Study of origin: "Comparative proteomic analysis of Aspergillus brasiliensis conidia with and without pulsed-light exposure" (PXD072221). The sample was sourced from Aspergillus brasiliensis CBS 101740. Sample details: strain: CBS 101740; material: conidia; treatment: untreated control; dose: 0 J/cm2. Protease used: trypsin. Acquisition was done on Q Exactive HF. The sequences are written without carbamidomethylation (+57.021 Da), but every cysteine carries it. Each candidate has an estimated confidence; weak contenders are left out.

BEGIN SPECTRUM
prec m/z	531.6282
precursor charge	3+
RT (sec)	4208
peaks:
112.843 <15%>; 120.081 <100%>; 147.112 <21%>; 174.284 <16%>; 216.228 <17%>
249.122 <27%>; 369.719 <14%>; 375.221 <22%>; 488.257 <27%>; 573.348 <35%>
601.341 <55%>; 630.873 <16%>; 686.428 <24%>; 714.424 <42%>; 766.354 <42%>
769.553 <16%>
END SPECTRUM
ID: RPFSILLFDEVEK
ID confidence: very strong
Elemental formula: C75H117N17O21; Calculated monoisotopic mass: 1591.8610 Da; Bonds covered: 6 of 12; Source protein: Clp R domain-containing protein (ASPBRDRAFT_442369, A0A1L9URA5); Location: 702-714; Organism: Aspergillus brasiliensis; Stretches of unproven order: R1-S4, F8-E10, V11-E12
Labelled peaks:
- Imm-F, 120.081
- y1, 147.112
- y3, 375.221
- b4, 488.257
- a5, 573.348
- b5, 601.341
- a6, 686.428
- b6, 714.424
- y6, 766.354